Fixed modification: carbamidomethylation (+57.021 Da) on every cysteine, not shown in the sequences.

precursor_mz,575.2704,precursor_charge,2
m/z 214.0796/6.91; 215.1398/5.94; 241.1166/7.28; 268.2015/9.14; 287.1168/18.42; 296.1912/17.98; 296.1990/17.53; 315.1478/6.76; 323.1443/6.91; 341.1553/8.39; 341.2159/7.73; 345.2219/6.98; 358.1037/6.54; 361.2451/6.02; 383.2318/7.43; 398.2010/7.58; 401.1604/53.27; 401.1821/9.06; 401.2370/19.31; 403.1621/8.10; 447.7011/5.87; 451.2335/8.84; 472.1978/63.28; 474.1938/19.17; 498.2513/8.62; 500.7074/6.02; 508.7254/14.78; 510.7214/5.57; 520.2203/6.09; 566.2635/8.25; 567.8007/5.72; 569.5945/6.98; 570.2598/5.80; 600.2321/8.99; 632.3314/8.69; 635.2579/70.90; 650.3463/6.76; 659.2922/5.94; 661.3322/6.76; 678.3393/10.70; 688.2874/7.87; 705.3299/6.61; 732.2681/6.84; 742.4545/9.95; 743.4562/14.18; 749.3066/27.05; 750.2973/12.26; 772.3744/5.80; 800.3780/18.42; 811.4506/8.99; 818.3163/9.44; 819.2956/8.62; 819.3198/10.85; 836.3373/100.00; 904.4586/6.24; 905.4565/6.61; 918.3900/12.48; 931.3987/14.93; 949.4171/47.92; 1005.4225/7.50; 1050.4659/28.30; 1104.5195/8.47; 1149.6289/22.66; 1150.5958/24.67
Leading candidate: VTLSNYAGGHM
Chance of being right: 99%
Chemical formula: C49H76N14O16S; Calculated monoisotopic mass: 1148.5284 Da; Precursor mass error: -1.9 ppm; Explained intensity: 57%; Backbone bonds with an ion: 8 of 10; From protein: Carboxypeptidase S1 (CCNA_03531, A0A0H3CDB9); Protein positions: 472-482; Residues the ladder does not order: H10-M11
Ion assignments: {"215.1398": "TL internal", "287.1168": "y2", "296.1990": "b3-H2O", "323.1443": "AGGH internal", "383.2318": "b4-H2O", "401.1604": "y4", "401.2370": "b4", "472.1978": "y5", "498.2513": "b5-NH3", "566.2635": "prec-H2O^2", "635.2579": "y6", "650.3463": "a6", "678.3393": "b6", "732.2681": "y7-NH3", "749.3066": "y7", "818.3163": "y8-H2O", "819.3198": "y8-NH3", "836.3373": "y8", "931.3987": "y9-H2O", "949.4171": "y9", "1050.4659": "y10"}

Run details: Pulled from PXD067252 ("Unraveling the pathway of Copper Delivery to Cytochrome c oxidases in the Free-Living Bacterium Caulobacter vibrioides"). Biological source: Caulobacter vibrioides NA1000. Experimental condition: strain: NA1000; material: whole cells. Enzyme used for proteolysis: trypsin. MS instrument: timsTOF Pro.